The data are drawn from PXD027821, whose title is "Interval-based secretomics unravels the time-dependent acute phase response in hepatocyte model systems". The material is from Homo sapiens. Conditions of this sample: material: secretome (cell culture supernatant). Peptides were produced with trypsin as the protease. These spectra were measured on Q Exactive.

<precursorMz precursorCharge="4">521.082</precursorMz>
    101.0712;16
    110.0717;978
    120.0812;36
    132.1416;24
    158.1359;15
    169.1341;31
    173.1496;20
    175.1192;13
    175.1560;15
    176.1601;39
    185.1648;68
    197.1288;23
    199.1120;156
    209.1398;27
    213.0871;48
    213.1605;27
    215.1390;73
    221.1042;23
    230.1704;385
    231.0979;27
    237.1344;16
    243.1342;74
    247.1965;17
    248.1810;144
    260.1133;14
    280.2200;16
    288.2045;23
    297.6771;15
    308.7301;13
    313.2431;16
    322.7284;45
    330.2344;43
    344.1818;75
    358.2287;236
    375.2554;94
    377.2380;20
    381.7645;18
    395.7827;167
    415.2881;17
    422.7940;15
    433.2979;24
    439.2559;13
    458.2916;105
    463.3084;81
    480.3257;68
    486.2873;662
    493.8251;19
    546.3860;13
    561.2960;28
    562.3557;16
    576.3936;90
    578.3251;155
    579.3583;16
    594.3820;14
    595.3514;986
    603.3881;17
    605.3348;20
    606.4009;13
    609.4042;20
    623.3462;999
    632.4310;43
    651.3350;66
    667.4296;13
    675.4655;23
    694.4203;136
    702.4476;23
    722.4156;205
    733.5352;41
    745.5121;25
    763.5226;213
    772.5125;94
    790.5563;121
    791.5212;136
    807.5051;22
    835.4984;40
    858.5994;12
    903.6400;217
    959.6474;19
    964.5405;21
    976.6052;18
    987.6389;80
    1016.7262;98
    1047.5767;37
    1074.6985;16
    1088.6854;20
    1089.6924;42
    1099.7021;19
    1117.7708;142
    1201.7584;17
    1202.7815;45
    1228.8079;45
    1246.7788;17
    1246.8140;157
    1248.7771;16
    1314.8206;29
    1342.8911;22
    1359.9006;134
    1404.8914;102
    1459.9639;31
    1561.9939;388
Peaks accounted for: 733.5352 (y2) | 790.5563 (y3) | 395.7827 (y3^2) | 903.6400 (y4) | 1016.7262 (y5) | 1117.7708 (y6) | 1246.8140 (y7) | 1359.9006 (y8) | 358.2287 (b1) | 486.2873 (b2) | 623.3462 (b3) | 722.4156 (b4) | 835.4984 (b5) | 964.5405 (b6) | 1228.8079 (y7-H2O) | 605.3348 (b3-H2O) | 1047.5767 (b7-H2O) | 330.2344 (a1) | 458.2916 (a2) | 595.3514 (a3) | 694.4203 (a4) | 807.5051 (a5) | 185.1648 (internal VI-CO) | 197.1288 (internal TL-H2O) | 209.1398 (internal HV-CO) | 213.0871 (internal ET-H2O) | 213.1605 (internal VI) | 215.1390 (internal TL) | 231.0979 (internal ET) | 237.1344 (internal HV) | 243.1342 (internal IE) | 344.1818 (internal IET) | 415.2881 (internal GK[+229.1629]) | 101.0712 (imm(Q)) | 110.0717 (imm(H)) | 230.1704 (whole tag)
Leading candidate: [+229.1629]-QQHVIETLIGK[+229.1629]K[+229.1629]
Probability correct: 99%
Calculated mass: 2080.2977 Da | Cleavages seen: 10 of 11 | Source protein: T-complex protein 1 subunit epsilon (CCT5, P48643) | Residues: 503-514 | Observed mass: 2080.299 Da